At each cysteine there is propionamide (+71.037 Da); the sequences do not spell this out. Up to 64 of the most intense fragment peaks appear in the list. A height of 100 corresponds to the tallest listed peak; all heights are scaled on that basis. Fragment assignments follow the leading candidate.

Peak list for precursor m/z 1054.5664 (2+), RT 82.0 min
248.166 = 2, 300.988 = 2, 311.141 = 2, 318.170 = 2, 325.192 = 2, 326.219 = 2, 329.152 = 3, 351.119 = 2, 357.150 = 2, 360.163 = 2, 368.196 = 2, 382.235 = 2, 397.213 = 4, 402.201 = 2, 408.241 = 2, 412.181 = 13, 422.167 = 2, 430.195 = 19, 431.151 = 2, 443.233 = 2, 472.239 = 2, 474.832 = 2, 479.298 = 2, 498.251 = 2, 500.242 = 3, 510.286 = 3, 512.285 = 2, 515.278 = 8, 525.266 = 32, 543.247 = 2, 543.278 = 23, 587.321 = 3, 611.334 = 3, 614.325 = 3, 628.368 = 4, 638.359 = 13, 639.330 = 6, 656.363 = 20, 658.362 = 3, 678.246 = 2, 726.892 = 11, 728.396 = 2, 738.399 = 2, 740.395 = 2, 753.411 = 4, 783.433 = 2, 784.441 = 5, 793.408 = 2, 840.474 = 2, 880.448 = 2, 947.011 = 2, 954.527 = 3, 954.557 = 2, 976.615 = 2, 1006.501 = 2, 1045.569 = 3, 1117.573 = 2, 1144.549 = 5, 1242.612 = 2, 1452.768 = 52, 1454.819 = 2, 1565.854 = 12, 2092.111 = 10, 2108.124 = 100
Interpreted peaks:
b3-H2O 311.141
b3 329.152
a4 402.201
b4-H2O 412.181
b4 430.195
internal EQTI 472.239
b5-H2O 525.266
b5 543.278
y5 587.321
a6 628.368
b6-H2O 638.359
b6-NH3 639.330
b6 656.363
y13++ 726.892
b7 753.411
y14++ 783.433
y17++ 954.527
prec-H2O++ 1045.569
y13 1452.768
y14 1565.854
prec 2108.124
Putative peptide: AEQTILPLVDEALQHTTTK
Certainty: high, 99%
Mods: none
Chemical formula: C92H154N24O32
Monoisotopic mass: 2107.1161 Da
Precursor error: +1.0 ppm
Matched intensity: 75%
Cleavages seen: 7 of 18
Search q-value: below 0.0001
Organism: Homo sapiens
Residues the ladder does not order: A1-E2, L8-Q14, H15-K19

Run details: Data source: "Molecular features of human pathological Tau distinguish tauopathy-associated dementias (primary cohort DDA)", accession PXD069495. Taxonomy: Homo sapiens. Sample conditions: material: cerebral cortex; clinical group: Alzheimer disease; extract: sarkosyl-insoluble fraction. The protein sample was treated with trypsin for digestion. Acquisition was done on timsTOF Pro.